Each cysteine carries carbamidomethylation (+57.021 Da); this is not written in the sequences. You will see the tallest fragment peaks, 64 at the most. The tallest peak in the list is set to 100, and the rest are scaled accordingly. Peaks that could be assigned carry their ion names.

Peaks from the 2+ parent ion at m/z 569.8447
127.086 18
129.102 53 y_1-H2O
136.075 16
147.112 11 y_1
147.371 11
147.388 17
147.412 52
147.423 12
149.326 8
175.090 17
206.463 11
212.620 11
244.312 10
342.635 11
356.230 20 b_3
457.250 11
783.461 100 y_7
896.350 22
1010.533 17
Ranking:
1) KQVPPETLVK 60%
Measured neutral mass: 1137.675 Da

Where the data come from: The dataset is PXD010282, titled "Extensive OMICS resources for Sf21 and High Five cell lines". The study's record names Spodoptera frugiperda and Trichoplusia ni. Sample details: strain: High Five; material: cells; extract: tryptic peptides, high pH reversed-phase prefractionated; method: MaxQuant Andromeda peak list, HCD FTMS. Proteins were digested with trypsin. Multiply charged fragments may be listed at their singly charged m/z, since the data were charge-deconvoluted.